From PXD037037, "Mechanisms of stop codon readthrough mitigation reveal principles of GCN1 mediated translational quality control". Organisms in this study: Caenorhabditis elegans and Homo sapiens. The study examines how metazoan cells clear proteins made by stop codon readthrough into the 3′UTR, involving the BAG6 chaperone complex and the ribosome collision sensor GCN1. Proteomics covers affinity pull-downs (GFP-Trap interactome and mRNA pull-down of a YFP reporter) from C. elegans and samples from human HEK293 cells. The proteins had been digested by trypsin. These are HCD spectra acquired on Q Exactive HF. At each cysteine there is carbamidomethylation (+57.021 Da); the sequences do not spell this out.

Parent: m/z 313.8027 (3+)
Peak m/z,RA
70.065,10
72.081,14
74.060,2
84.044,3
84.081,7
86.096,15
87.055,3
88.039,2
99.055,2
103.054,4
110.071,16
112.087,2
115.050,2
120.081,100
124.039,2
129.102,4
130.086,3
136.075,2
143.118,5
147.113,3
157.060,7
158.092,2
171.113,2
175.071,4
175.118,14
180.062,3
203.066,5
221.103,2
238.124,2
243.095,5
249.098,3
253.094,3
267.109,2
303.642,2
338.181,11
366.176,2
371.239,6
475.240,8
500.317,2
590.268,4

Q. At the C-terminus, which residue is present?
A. Arginine, symbol R.

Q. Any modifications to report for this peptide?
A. No modification to report.

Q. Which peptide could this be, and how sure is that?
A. FSDDHYR
Match confidence: good
Alternatives: none found

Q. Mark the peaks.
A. 88.039: imm(D), 110.071: imm(H), 112.087: imm(R-17), 120.081: imm(F), 136.075: imm(Y), 158.092: y1-17, 175.071: int. SD-28, 175.118: y1, 203.066: int. SD, 238.124: y3(2+), 253.094: int. DH, 338.181: y2, 475.240: y3, 590.268: y4

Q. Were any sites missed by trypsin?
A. Count: 0.